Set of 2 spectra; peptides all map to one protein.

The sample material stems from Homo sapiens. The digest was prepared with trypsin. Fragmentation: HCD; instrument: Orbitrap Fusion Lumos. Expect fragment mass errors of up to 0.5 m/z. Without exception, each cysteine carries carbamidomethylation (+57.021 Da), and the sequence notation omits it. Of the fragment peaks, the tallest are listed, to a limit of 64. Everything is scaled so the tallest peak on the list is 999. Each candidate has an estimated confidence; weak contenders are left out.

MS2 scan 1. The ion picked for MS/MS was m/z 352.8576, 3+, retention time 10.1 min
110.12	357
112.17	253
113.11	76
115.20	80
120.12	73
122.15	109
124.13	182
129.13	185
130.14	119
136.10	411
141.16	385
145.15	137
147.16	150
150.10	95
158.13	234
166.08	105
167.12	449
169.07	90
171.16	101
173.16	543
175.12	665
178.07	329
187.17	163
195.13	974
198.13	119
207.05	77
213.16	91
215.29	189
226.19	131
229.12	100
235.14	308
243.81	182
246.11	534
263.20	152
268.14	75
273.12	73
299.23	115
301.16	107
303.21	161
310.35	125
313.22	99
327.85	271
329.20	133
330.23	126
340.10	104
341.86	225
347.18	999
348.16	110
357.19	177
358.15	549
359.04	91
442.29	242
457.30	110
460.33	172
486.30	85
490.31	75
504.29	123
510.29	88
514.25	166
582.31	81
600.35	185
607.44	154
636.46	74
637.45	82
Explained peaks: 175.12 y1+; 246.11 y2+; 347.18 y3+; 460.33 y4+; 600.35 y6+; 195.13 b2+; 358.15 b3+; 457.30 b4+; 514.25 b5+; 299.23 b6++; 158.13 y1-NH3+; 329.20 y3-H2O+; 340.10 b3-H2O+; 167.12 a2+; 229.12 y2-NH3+ or b4++; 110.12 Imm-H; 136.10 Imm-Y; 359.04 b3+ 13C
Proposed peptide: GHYVGT(-h2o)LTAR
Match confidence: high, 90%

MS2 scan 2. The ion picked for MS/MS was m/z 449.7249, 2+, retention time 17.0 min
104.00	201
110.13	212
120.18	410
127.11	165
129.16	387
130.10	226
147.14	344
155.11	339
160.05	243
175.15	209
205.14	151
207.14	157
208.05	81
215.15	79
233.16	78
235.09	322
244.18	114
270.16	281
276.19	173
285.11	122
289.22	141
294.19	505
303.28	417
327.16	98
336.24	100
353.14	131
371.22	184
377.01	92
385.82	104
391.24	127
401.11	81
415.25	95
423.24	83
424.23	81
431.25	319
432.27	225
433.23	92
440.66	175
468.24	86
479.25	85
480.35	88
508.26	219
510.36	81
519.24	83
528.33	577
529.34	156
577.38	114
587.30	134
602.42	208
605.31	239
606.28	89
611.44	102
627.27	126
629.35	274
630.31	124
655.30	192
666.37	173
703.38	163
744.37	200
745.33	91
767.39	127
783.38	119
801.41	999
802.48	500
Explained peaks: 147.14 y1+; 294.19 y2+; 431.25 y3+; 528.33 y4+; 629.35 y5+; 744.37 y6+; 801.41 y7+; 155.11 b2+; 270.16 b3+; 371.22 b4+; 468.24 b5+; 605.31 b6+; 303.28 b6++; 129.16 y1-H2O+; 276.19 y2-H2O+; 783.38 y7-H2O+; 353.14 b4-H2O+; 587.30 b6-H2O+; 127.11 a2+; 440.66 prec-H2O++; 110.13 Imm-H; 120.18 Imm-F; 529.34 y4+ 13C; 606.28 b6+ 13C; 630.31 y5+ 13C; 745.33 y6+ 13C; 802.48 y7+ 13C
Proposed peptide: PGDTPHFK
Match confidence: very high, 99%

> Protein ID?
Nebulin (NEB, P20929).